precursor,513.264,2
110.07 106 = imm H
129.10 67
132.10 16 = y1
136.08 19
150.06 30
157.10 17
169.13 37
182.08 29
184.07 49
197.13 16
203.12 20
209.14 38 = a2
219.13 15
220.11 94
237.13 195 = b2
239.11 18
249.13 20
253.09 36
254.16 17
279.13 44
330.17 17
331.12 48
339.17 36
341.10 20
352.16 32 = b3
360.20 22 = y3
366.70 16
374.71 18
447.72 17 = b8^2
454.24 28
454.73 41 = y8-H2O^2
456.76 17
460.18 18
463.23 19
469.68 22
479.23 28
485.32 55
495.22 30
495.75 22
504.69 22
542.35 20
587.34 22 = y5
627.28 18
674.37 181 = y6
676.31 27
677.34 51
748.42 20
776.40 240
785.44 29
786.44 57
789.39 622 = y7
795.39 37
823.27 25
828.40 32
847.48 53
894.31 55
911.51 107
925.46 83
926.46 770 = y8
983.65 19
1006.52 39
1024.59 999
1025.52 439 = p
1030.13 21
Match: VHDSARPML
Confidence: 0.95
Other candidates: none close
Elemental formula: C43H72N14O13S | Calculated mass: 1024.5124 Da | Matched intensity: 46% | Bond coverage: 6 of 8 | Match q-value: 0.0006 | Protein match: Dual specificity protein phosphatase 22 (DUSP22, Q9NRW4) | Protein positions: 37-45 | Observed mass: 1024.513 Da | Order not shown by the fragments: A5-R6, P7-M8

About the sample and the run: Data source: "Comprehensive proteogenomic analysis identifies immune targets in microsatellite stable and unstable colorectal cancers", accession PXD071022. Sample origin: Homo sapiens. Conditions of this sample: material: primary tumor tissue (colon); clinical group: colorectal adenocarcinoma; extract: HLA class I peptides (W6/32 immunoprecipitation). Data were acquired on peptides that had not been treated with a protease. MS/MS acquired on Orbitrap Ascend.